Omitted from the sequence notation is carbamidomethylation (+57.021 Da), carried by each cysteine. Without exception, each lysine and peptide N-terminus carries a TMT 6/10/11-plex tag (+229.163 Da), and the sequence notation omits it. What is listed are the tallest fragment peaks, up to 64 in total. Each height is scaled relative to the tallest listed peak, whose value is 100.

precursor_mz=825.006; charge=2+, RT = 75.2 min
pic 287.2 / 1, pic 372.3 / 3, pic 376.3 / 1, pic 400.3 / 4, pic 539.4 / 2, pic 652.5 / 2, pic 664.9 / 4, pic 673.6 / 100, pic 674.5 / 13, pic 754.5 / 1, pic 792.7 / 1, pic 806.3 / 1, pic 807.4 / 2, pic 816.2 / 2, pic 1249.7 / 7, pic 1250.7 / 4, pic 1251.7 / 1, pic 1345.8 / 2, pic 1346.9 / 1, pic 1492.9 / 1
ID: GIPTTANILYK
Reliability: 99%
Also possible: none
Molecular formula: C71[13C]8H131N15[15N]2O20 | Backbone bonds with an ion: 5 of 10 | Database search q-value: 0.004 | From protein: Ferredoxin--NADP reductase (Synpcc7942_0978, Q31PL1) | Position in protein: 292-302 | Measured neutral mass: 1647.997 Da | Specificity: one end was not made by the enzyme
Interpreted peaks:
y1 376.3
y2 539.4
y3 652.5
y9 1249.7
b1 287.2
b2 400.3
y10-NH3 1345.8
a2 372.3
y9 isotope 1250.7
y10-NH3 isotope 1346.9

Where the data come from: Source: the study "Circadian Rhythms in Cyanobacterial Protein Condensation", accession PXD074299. In terms of species, the sample is from Synechococcus elongatus PCC 7942 = FACHB-805. Sample conditions: strain: PCC 7942; time: dusk; extract: soluble supernatant fraction. Cleavage enzyme: trypsin. Data were collected with CID fragmentation on Orbitrap Fusion Lumos. Fragment m/z values are accurate only to about 0.5.